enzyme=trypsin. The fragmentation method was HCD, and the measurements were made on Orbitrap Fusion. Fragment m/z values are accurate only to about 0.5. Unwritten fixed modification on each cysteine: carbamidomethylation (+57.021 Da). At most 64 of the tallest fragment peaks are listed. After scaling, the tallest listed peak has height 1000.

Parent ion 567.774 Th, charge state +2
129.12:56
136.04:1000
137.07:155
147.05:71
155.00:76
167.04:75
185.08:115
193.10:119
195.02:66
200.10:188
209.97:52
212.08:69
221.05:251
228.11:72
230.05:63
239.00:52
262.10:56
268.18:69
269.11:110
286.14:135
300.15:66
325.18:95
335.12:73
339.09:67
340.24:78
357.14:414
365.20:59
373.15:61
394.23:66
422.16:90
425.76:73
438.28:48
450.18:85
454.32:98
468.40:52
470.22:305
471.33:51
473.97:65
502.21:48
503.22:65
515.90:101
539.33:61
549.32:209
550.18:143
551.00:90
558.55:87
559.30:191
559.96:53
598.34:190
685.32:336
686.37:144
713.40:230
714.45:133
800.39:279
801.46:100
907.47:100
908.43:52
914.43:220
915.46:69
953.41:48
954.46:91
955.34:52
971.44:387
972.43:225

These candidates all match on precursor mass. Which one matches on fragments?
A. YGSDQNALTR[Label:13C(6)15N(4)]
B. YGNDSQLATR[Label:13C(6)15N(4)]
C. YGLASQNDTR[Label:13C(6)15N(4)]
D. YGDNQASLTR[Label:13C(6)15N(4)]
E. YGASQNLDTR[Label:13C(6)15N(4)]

Candidate B. b and y ions matched in the spectrum: 8 for A, 13 for B, 7 for C, 7 for D and 6 for E.

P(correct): 99%
Fragment assignments:
y3: 357.14
y9: 971.44
y6: 685.32
y4: 470.22
y7: 800.39
b2: 221.05
y9 isotope: 972.43
y8: 914.43
y5: 598.34
y6 isotope: 686.37
y2: 286.14
a2: 193.10
y1: 185.08
y2-NH3: 269.11
y7 isotope: 801.46
y9-NH3: 954.46
a4: 422.16
p-H2O++: 558.55
b4: 450.18
y3-NH3: 340.24
y1-H2O: 167.04
b3: 335.12
y8 isotope: 915.46
y2-H2O: 268.18
y3-H2O: 339.09
y9-NH3 isotope: 955.34
y4 isotope: 471.33
y9-H2O: 953.41